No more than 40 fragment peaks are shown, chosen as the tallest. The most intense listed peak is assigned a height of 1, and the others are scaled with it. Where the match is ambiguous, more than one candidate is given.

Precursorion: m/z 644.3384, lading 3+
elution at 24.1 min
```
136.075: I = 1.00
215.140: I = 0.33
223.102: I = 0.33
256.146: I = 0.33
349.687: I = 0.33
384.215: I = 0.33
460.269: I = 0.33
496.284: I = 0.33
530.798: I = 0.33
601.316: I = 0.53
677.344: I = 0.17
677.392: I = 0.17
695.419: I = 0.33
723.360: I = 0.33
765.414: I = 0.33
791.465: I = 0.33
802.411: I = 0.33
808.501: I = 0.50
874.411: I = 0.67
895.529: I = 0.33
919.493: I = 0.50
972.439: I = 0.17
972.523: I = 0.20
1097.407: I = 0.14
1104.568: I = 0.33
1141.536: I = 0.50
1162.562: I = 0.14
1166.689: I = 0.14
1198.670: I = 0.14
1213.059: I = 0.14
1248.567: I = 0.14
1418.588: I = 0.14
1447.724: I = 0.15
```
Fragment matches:
ion	m/z
y(6)	677.392
y(8) +EL	919.493
b(5)	601.316
b(6)^2 +P	349.687
b(9) +WQE	1141.536
Proposed sequence: ARMELPWQELTTAEKK (good)
Modified residues: none | Bonds covered: 5 of 15 | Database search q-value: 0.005 | Observed mass: 1929.993 Da | Order taken from the database: A1-L5, W7-Q8, T11-K16

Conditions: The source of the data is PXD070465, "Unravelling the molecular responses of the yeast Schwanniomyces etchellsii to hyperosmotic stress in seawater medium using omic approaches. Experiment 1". Proteins were subjected to digestion with trypsin. These spectra were measured on TripleTOF 6600+.